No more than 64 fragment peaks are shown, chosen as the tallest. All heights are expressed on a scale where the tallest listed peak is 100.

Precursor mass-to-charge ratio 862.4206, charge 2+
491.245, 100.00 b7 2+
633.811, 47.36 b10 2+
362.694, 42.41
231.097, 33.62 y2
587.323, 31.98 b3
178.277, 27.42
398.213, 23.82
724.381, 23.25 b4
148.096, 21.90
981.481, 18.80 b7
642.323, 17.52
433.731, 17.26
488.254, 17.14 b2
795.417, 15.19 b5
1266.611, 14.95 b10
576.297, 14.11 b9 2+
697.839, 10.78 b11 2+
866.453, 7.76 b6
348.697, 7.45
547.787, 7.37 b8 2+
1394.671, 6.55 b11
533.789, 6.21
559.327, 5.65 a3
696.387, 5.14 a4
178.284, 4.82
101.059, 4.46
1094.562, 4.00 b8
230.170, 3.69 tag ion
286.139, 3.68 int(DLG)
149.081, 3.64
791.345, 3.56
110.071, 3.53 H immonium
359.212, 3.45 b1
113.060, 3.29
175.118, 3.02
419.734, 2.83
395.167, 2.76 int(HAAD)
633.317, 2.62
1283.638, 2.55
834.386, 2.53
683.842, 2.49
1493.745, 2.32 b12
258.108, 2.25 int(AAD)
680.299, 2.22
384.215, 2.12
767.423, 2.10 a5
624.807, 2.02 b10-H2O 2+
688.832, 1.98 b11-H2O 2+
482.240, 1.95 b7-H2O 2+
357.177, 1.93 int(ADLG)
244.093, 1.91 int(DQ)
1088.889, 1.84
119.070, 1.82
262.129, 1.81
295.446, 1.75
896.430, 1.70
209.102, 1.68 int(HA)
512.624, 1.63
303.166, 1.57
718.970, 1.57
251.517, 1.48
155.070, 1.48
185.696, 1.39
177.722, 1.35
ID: (tmt)-EEVHAADLGDQVPD
Assignment confidence: 99%
Formula: C70[13C]4H115N18[15N]O28
Monoisotopic mass: 1722.8263 Da
Matched intensity: 64%
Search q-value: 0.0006
Protein: Complement C3 (C3, A0A8C0NYP3)
Order not fixed by the main ion series: P13-D14

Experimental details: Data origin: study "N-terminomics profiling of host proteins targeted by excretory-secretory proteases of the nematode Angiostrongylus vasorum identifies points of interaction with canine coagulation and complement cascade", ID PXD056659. Species in the dataset: Canis lupus familiaris and Angiostrongylus vasorum. Sample details: material: serum; health: healthy; tmt channels: Angiostrongylus vasorum ESP-treated and PBS control, 5 dogs each; extract: post-polymer N-terminal peptides (TAILS). Enzymatic digestion was performed using trypsin. Spectra were acquired by HCD fragmentation; the instrument was Orbitrap Fusion Lumos.